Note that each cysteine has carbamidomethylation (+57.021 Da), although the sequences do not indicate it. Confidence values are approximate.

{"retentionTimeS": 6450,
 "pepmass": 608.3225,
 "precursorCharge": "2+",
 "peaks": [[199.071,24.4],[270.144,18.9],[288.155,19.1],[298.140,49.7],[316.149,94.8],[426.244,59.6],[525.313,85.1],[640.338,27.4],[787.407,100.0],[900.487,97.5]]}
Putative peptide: [Acetyl]-SSVLFDVPGPR
Certainty: 99%
Modified residues: acetylation on the N-terminus
Molecular formula: C55H86N14O17
Monoisotopic mass: 1214.6295 Da
Mass error: +0.7 ppm
Intensity explained: 97%
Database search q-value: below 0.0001
Residues whose order the peaks leave open: S1-V3, P8-R11
Identified fragments: 199.071 b2-H2O, 288.155 a3, 298.140 b3-H2O, 316.149 b3, 426.244 y4, 525.313 y5, 640.338 y6, 787.407 y7, 900.487 y8

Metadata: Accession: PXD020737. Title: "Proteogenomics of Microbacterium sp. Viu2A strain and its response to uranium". The biological source of the sample is Microbacterium sp. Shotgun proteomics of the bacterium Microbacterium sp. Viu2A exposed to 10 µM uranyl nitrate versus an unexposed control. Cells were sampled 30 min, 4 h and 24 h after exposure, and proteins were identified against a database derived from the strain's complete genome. The sample: strain: Viu2A. Protease: trypsin. What were the spectra measured on? Q Exactive HF.